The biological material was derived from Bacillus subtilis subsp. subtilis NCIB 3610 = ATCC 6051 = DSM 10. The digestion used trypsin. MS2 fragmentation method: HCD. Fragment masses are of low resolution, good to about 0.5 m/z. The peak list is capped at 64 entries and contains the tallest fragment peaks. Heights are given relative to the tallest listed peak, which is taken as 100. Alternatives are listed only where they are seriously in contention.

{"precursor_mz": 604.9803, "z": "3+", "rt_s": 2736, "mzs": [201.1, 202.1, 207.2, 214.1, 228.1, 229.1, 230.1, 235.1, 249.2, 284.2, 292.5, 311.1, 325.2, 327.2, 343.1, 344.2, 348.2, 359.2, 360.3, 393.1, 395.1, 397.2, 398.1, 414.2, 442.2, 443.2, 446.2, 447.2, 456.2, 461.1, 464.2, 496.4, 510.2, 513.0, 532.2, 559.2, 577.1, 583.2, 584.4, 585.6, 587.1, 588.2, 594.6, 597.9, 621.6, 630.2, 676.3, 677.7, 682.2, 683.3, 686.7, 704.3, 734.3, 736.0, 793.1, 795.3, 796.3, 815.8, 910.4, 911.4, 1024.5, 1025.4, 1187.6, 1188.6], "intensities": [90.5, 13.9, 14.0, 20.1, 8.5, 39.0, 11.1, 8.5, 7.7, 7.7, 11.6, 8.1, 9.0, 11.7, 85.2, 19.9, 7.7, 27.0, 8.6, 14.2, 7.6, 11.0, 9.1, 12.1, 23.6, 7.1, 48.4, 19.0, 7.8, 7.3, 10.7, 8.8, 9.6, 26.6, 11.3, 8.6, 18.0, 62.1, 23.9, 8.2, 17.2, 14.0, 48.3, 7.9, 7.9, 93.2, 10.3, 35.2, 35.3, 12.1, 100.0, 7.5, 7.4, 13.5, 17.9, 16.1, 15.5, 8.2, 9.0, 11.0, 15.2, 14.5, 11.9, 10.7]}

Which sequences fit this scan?
1. DLNVLAYNDLVHSPSR | 0.99

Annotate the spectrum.
* 201.1 = a_2
* 229.1 = b_2
* 343.1 = b_3
* 359.2 = y_3
* 360.3 = y_3 iso1
* 395.1 = b_7++
* 442.2 = b_4
* 446.2 = y_4
* 447.2 = y_4 iso1
* 456.2 = y_8++
* 510.2 = b_9++
* 513.0 = y_9++
* 583.2 = y_5
* 584.4 = y_5 iso1
* 594.6 = y_10++
* 630.2 = y_11++
* 682.2 = y_6
* 683.3 = y_6 iso1
* 686.7 = y_12++
* 736.0 = y_13++
* 793.1 = y_14++
* 795.3 = y_7
* 910.4 = y_8
* 1024.5 = y_9
* 1187.6 = y_10
* 1188.6 = y_10 iso1

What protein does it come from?
Uncharacterized HTH-type transcriptional regulator YtzE (ytzE, O32067), residues 44 to 59.

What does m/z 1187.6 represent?
The peak at m/z 1187.6 is assigned to y_10, which represents the last 10 residues (YNDLVHSPSR), charge 1+.

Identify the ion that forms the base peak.
m/z 686.7 is assigned as y_12++, that is, the last 12 residues (LAYNDLVHSPSR), charge 2+.

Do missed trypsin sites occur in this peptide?
Zero.